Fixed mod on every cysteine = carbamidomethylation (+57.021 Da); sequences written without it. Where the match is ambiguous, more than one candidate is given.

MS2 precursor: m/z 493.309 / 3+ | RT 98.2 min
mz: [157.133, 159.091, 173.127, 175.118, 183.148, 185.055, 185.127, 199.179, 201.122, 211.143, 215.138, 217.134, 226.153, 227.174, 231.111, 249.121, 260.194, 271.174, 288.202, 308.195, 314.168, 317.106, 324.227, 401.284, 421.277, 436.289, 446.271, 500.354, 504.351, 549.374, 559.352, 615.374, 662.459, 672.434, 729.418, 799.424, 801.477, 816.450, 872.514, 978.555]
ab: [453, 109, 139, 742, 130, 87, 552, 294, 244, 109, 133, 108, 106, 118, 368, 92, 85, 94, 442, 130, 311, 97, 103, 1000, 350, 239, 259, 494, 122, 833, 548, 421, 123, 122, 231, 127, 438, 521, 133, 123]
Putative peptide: KPPLLISNDVILR
Certainty: 99%
Molecular formula: C68H120N18O18
Matched intensity: 65%
Bond coverage: 10 of 12
Stretches of unproven order: K1-P2, P3-L4
Assignments: {"173.127": "int. IS-CO", "175.118": "y1", "183.148": "int. PL-CO", "199.179": "int. LL-CO", "201.122": "int. IS", "211.143": "int. PL", "226.153": "b2", "227.174": "int. LL", "271.174": "y2-NH3", "288.202": "y2", "308.195": "y5++", "317.106": "int. SND", "324.227": "int. PLL", "401.284": "y3", "421.277": "int. PPLL", "436.289": "b4", "500.354": "y4", "549.374": "b5", "615.374": "y5", "662.459": "b6", "729.418": "y6", "799.424": "y7-NH3", "816.450": "y7", "978.555": "b9"}

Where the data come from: Enzymatic digestion was performed using trypsin. Spectra were acquired on Q Exactive.